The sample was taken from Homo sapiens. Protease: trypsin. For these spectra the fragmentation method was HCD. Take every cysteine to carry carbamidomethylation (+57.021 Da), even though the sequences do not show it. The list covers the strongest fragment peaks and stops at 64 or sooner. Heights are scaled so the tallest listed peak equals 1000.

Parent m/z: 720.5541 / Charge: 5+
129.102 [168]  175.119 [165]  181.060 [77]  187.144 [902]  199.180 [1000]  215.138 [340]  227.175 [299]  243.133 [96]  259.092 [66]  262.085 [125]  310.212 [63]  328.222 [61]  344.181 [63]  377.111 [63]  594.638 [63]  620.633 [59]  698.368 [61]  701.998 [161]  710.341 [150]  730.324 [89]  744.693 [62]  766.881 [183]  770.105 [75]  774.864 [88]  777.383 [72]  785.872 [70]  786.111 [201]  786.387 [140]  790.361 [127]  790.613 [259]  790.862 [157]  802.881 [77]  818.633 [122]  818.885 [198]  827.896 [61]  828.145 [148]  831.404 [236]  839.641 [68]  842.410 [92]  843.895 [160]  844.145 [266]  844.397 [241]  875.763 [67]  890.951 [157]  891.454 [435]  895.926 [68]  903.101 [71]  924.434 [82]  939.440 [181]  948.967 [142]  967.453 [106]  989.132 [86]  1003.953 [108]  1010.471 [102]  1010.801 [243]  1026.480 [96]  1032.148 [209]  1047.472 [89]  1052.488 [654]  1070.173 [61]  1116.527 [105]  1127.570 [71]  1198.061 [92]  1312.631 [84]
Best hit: LITLEEEM[+15.9949]TKYKPESEELTAERITEFCHR - 0.99
PTMs: oxidation on M8 | Mass error: +0.3 ppm | Intensity explained: 41% | Bonds covered: 16 of 28 | Source protein: Protein disulfide-isomerase (P4HB, P07237) | Residues: 317-345 | Protein's organism: Homo sapiens | Measured neutral mass: 3597.734 Da | Order not shown by the fragments: L4-E5, T9-K10, T19-H28
Annotated peaks:
129.102 [168](?)  175.119 [165](y1)  181.060 [77](?)  187.144 [902](?)  199.180 [1000](a2)  215.138 [340](?)  227.175 [299](b2)  243.133 [96](?)  259.092 [66](?)  262.085 [125](?)  310.212 [63](b3-H2O)  328.222 [61](b3)  344.181 [63](int. TLE)  377.111 [63](?)  594.638 [63](?)  620.633 [59](?)  698.368 [61](?)  701.998 [161](y17³⁺)  710.341 [150](y11²⁺)  730.324 [89](?)  744.693 [62](y18³⁺)  766.881 [183](y12²⁺)  770.105 [75](?)  774.864 [88](?)  777.383 [72](?)  785.872 [70](?)  786.111 [201](?)  786.387 [140](?)  790.361 [127](?)  790.613 [259](?)  790.862 [157](?)  802.881 [77](?)  818.633 [122](?)  818.885 [198](?)  827.896 [61](?)  828.145 [148](?)  831.404 [236](y13²⁺)  839.641 [68](?)  842.410 [92](?)  843.895 [160](?)  844.145 [266](?)  844.397 [241](?)  875.763 [67](?)  890.951 [157](?)  891.454 [435](?)  895.926 [68](y14²⁺)  903.101 [71](?)  924.434 [82](y22³⁺)  939.440 [181](y15²⁺)  948.967 [142](?)  967.453 [106](y23³⁺)  989.132 [86](?)  1003.953 [108](y16²⁺)  1010.471 [102](y24³⁺)  1010.801 [243](y24³⁺ 13C)  1026.480 [96](?)  1032.148 [209](?)  1047.472 [89](?)  1052.488 [654](y17²⁺)  1070.173 [61](?)  1116.527 [105](y18²⁺)  1127.570 [71](?)  1198.061 [92](y19²⁺)  1312.631 [84](y21²⁺)